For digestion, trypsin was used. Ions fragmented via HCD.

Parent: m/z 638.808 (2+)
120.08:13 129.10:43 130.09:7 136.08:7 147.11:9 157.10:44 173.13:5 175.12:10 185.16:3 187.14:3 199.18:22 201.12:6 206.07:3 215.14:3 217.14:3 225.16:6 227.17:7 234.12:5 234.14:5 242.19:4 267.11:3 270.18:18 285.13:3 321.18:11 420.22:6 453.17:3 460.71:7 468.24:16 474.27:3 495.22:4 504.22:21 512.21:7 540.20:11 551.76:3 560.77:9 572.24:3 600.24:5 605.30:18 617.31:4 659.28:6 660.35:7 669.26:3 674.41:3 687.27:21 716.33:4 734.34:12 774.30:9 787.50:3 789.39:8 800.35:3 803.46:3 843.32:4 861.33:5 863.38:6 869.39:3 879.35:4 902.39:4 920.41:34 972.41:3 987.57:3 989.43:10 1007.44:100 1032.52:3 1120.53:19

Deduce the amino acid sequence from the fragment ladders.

A precursor at m/z 638.808 with charge 2+ means a neutral mass of 1275.601 Da.

The y-ion series, read from the C-terminus, with a start of 19.018 (water plus a proton):
y1 147.11: +128.09 = K
y2 234.14: +87.03 = S
y3 321.18: +87.04 = S
y4 468.24: +147.06 = F
y5 605.30: +137.06 = H
y6 734.34: +129.04 = E
y7 863.38: +129.04 = E
y8 920.41: +57.03 = G
y9 1007.44: +87.03 = S
y10 1120.53: +113.09 = L/I
Step from the last y ion to MH+: 156.08 = a gap consistent with G + V

b ladder from the N-terminus, baseline proton = 1.007:
b? 157.10: +156.09 = a gap consistent with R, or G + V
b? 270.18: +113.08 = L/I

That gives (156.09 Da)LSGEEHFSSK; these steps do not settle the rest. Read L as L or I.

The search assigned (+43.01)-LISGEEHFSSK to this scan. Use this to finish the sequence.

156.09 Da is (+43.01)-L, whose residues add up to 156.090.
Calculated mass 1275.610 Da; observed 1275.601 Da.

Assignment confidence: secure
Annotated peaks: imm. F = 120.08, a1 = 129.10, y1-NH3 = 130.09, y1 = 147.11, b1 = 157.10, IS-CO internal = 173.13, IS internal = 201.12, y2 = 234.14, a2 = 242.19, EH internal = 267.11, b2 = 270.18, HF internal = 285.13, y3 = 321.18, GEEH internal = 453.17, y8++ = 460.71, y4 = 468.24, y9-H2O++ = 495.22, y9++ = 504.22, y10-H2O++ = 551.76, y10++ = 560.77, y5 = 605.30, y6-H2O = 716.33, y6 = 734.34, y7 = 863.38, y8-H2O = 902.39, y8 = 920.41, y9-H2O = 989.43, y9 = 1007.44, y10 = 1120.53